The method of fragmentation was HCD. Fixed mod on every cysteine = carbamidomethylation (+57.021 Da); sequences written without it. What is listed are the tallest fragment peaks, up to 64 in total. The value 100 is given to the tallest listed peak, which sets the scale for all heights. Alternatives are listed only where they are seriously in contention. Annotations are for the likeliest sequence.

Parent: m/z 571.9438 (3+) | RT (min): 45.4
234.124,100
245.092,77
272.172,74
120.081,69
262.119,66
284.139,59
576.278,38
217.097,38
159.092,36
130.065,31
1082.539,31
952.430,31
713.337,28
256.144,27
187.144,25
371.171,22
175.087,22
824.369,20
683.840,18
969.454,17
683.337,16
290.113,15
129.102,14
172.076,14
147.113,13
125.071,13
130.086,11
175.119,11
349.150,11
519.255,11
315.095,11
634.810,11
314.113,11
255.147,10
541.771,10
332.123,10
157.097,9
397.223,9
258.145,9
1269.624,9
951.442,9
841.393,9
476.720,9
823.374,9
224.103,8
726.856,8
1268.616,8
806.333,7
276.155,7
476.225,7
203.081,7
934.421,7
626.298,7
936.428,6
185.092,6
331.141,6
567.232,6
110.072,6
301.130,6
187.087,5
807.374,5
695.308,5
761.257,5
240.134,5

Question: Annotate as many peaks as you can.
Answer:
- 147.113: y1 +K
- 276.155: y2 +E
- 519.255: y4 +GW
- 576.278: y5 +G
- 713.337: y6 +H
- 841.393: y7 +Q
- 969.454: y8 +Q
- 1082.539: y9 +I
- 541.771: y9(2+)
- 1268.616: y10 +W
- 634.810: y10(2+)
- 683.337: y11(2+) +P
- 726.856: y12(2+) +S
- 262.119: b2 +NF
- 349.150: b3 +S
- 129.102: y1-18
- 130.086: y1-17
- 258.145: y2-18
- 824.369: y7-17
- 951.442: y8-18
- 952.430: y8-17
- 476.225: y8-18(2+)
- 476.720: y8-17(2+)
- 626.298: y10-17(2+)
- 245.092: b2-17
- 331.141: b3-18
- 332.123: b3-17
- 234.124: a2
- 157.097: SP-28 internal
- 185.092: SP internal
- 256.144: PW-28 internal
- 284.139: PW internal
- 301.130: GGW internal
- 371.171: SPW internal
- 397.223: PWI internal
- 110.072: immonium H
- 120.081: immonium F
- 159.092: immonium W
- 683.840: y11(2+)+i
- 1269.624: y10+i

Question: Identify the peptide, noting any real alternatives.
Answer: NFSPWIQQHGGWEK
Certainty: 99%

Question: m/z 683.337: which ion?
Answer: That peak, m/z 683.337, is y11(2+): the last 11 residues (PWIQQHGGWEK), charge 2+.